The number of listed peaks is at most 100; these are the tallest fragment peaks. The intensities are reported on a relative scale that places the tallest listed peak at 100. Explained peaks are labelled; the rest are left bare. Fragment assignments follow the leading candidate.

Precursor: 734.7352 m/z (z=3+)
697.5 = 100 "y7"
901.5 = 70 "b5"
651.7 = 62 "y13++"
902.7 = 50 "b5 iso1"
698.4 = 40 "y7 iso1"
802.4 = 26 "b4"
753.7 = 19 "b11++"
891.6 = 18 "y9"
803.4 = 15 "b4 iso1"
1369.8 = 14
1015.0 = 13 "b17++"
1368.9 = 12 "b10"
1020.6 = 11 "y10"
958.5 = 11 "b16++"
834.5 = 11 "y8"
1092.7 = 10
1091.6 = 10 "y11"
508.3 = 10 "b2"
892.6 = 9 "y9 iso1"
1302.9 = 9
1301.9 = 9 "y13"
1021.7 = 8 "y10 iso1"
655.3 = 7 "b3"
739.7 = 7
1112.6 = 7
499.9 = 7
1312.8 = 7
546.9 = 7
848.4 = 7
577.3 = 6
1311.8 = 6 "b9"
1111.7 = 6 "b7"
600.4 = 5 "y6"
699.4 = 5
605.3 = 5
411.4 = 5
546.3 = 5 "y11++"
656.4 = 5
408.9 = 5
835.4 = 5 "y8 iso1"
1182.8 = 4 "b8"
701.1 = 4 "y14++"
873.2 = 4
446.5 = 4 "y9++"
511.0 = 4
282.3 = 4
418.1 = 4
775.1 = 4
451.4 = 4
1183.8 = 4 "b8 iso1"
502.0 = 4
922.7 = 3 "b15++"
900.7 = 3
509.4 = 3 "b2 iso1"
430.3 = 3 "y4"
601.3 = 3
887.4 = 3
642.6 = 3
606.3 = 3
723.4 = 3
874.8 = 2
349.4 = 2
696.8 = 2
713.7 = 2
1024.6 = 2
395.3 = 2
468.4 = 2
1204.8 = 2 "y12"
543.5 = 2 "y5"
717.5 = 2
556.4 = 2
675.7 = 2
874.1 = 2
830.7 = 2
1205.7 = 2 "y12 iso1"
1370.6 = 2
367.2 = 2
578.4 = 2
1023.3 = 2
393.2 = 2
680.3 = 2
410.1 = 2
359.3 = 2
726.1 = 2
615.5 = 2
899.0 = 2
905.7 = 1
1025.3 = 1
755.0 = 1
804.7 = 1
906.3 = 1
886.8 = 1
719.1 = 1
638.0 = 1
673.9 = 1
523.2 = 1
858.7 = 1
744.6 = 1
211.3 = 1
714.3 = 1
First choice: (tmt)-YDFFVPIAEGHPGLAAIR
Certainty: very strong, 99%
Precursor mass error: +0.1 ppm | Share of listed intensity explained: 73% | Bond coverage: 16 of 17 | Source protein: S-adenosyl-L-methionine-dependent methyltransferases superfamily protein (PAPYR_4433, A0ABQ8UN05) | Position in protein: 667-684 | Taxon: Paratrimastix pyriformis | Observed mass: 2201.184 Da | Order not shown by the fragments: Y1-D2

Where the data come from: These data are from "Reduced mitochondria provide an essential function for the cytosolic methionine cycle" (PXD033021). Sampled organism(s): Paratrimastix pyriformis. Recorded for this sample: material: cells; tmt channels: differential centrifugation subcellular fractions (LOPIT). Peptides were generated by digestion with trypsin. Run on Orbitrap Fusion, fragmented with CID. Fragments were measured at unit resolution, so match them within 0.5 m/z.